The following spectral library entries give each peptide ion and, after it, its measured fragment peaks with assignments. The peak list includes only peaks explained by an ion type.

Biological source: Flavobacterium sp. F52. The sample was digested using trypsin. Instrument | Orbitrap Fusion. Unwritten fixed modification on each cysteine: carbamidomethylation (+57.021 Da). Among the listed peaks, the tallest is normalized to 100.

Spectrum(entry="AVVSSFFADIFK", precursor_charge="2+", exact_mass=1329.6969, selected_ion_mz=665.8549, peakList=[(1160.60,35,"y10"),(1061.53,100,"y9"),(1044.51,5,"y9-NH3"),(974.50,54,"y8"),(887.46,38,"y7"),(740.39,58,"y6"),(593.33,28,"y5"),(522.29,8,"y4"),(487.75,3,"y8++"),(481.21,9,"internal-FFAD"),(478.74,11,"y8-H2O++"),(469.21,6,"internal-SSFF"),(426.24,5,"b5-H2O"),(407.27,8,"y3"),(334.14,4,"internal-FAD"),(294.18,5,"y2"),(242.19,4,"a3")])
Chance of being right: 0.99

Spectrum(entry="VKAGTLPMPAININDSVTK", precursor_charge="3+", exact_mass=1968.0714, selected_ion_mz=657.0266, peakList=[(1171.63,14,"y11"),(1074.58,5,"y10"),(1003.54,11,"y9"),(966.54,51,"b10"),(890.45,74,"y8"),(798.45,86,"b8"),(780.44,5,"b8-H2O"),(776.41,26,"y7"),(700.36,12,"y13++"),(663.33,77,"y6"),(651.83,7,"y12++"),(651.02,5,"p-H2O+++"),(645.32,4,"y6-H2O"),(597.33,24,"b12++"),(586.32,100,"y11++"),(577.80,12,"y11-NH3++"),(570.36,48,"b6"),(549.28,16,"y5"),(502.27,6,"y9++"),(483.77,11,"b10++"),(445.73,8,"y8++"),(434.26,7,"y4"),(430.19,5,"internal-INDS"),(396.22,6,"internal-PAIN"),(334.21,8,"b7++"),(299.21,5,"b3")])
Chance of being right: 0.99

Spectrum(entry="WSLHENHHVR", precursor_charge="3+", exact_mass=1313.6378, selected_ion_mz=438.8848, peakList=[(928.44,19,"y7"),(791.39,84,"y6"),(773.37,16,"y6-H2O"),(750.32,41,"b6-NH3"),(662.34,20,"y5"),(564.78,100,"y9++"),(548.30,32,"y4"),(521.27,23,"y8++"),(465.23,90,"y7++ isotope"),(464.72,79,"y7++"),(455.72,11,"y7-H2O++"),(433.55,81,"p-NH3+++ isotope"),(433.21,53,"p-NH3+++"),(411.24,69,"y3"),(387.19,12,"y6-H2O++")])
Chance of being right: 0.99